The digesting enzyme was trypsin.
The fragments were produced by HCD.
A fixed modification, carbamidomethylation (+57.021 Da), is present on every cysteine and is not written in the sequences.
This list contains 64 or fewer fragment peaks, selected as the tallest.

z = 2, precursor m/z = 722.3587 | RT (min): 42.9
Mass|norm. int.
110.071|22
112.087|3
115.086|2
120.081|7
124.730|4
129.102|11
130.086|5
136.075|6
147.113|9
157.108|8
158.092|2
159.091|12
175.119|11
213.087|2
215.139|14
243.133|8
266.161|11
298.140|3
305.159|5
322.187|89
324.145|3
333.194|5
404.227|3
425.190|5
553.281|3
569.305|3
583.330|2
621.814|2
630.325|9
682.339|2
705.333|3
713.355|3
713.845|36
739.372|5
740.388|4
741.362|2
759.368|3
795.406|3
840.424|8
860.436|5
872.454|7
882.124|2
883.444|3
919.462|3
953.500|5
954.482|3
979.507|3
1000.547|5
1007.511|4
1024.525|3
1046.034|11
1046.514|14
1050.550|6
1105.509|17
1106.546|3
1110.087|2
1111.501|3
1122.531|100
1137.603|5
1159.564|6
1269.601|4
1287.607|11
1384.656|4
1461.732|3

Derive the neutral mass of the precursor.
The calculation (m/z − 1.00728) × 2 returns 1442.703 Da.

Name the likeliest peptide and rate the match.
  RQLANYNFDFR	confident, 99%

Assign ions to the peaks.
112.087 imm. R-NH3, 120.081 imm. F, 136.075 imm. Y, 157.108 y1-H2O, 158.092 y1-NH3, 175.119 y1, 305.159 y2-NH3, 322.187 y2, 583.330 b5, 713.355 parent-H2O^2+, 713.845 parent-NH3^2+, 860.436 b7, 979.507 a8, 1007.511 b8, 1105.509 b9-NH3, 1122.531 b9, 1269.601 b10, 1287.607 y10
Looks chimeric with: IETWHKPDLGTQENVHKLEPEAWK (4+, m/z 722.12): 147.113 y1, 243.133 b2, 333.194 y2, 404.227 y3, 630.325 y5, 759.368 y6, 872.454 y7, 1000.547 y8, 1137.603 y9